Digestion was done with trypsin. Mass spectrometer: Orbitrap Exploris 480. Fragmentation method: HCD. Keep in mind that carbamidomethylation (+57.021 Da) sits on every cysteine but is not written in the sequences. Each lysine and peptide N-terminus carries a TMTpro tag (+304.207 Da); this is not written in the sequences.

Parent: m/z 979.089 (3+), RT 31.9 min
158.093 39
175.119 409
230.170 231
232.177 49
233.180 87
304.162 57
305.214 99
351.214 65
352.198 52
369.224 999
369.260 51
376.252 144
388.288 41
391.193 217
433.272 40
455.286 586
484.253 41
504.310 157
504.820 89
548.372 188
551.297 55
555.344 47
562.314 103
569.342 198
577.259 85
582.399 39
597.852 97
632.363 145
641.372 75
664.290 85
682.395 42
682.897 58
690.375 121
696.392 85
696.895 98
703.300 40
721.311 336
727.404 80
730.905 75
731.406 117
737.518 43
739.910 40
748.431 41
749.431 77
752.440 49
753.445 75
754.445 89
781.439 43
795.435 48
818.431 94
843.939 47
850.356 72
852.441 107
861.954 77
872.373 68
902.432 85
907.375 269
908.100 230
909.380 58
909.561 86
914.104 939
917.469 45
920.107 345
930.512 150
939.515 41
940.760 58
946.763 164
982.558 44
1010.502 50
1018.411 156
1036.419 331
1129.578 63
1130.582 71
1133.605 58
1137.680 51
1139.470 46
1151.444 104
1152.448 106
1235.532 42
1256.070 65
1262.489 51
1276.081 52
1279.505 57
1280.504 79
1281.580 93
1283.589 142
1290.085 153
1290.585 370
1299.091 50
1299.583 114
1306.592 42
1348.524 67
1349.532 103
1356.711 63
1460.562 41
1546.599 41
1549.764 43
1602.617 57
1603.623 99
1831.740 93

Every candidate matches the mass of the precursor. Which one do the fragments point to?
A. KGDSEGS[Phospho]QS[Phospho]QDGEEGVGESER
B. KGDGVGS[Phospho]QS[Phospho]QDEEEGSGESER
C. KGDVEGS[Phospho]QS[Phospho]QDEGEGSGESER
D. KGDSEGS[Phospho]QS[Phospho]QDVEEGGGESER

(C)
b and y ions matched: 8 for A, 11 for B, 19 for C and 8 for D.

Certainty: very high
Assignments: 158.093 y1-17, 175.119 y1, 304.162 y2, 305.214 intact tag, 369.260 b1^2, 391.193 y3, 455.286 b3^2, 504.820 b4^2, 569.342 b5^2, 577.259 y5, 597.852 b6^2, 632.363 b7-98^2, 664.290 y6, 696.392 b8-98^2, 696.895 b8-98^2 isotope, 703.300 y7-18, 721.311 y7, 737.518 b1, 850.356 y8, 907.375 y9, 909.561 b3, 1018.411 y10-18, 1036.419 y10, 1137.680 b5, 1151.444 y11, 1152.448 y11 isotope, 1279.505 y12, 1280.504 y12 isotope, 1348.524 y13-98, 1349.532 y13-98 isotope